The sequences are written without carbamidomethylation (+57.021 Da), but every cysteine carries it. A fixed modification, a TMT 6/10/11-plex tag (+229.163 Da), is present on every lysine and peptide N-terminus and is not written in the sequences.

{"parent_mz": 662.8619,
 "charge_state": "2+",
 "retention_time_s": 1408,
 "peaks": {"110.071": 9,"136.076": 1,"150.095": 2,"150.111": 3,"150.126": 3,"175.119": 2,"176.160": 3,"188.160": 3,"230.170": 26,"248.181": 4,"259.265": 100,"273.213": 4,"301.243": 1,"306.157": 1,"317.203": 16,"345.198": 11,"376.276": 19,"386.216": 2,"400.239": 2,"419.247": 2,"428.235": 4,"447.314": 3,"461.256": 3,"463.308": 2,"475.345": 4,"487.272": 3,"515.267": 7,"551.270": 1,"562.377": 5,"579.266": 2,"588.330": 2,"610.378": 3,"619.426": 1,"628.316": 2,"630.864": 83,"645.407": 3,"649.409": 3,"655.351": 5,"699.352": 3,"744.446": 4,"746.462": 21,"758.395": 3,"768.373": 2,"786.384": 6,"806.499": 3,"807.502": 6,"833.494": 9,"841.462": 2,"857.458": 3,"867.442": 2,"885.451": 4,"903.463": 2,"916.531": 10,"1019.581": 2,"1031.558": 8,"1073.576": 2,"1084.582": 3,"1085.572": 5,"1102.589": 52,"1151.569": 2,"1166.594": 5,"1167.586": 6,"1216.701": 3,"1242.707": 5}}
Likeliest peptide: DM[+15.9949]SPSSVK
Match probability: 99%
Mods: oxidation on M2; Elemental formula: C50[13C]8H99N11[15N]2O19S; Calculated mass: 1323.7110 Da; Bond coverage: 7 of 7; Species: Bacillus subtilis; Stretches of unproven order: none
Assignments: precursor-CH4SO(2+) 630.864 | intact tag 230.170 | y5 746.462 | y1 376.276 | a1 317.203 | b1 345.198 | y7-CH4SO 916.531 | y6 833.494 | b3-CH4SO 515.267 | b6-CH4SO 786.384 | y3 562.377 | y2 475.345 | b2-CH4SO 428.235 | b7-CH4SO 885.451 | y4 649.409 | b5-CH4SO 699.352 | b3 579.266 | a3 551.270

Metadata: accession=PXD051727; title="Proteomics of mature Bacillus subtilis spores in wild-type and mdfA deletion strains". The biological material was derived from Bacillus subtilis PY79. Sample details: strain: PY79; material: mature spores; extract: high pH reversed-phase peptide fraction; fraction: 2. Protease: trypsin. Data acquired on Orbitrap Fusion.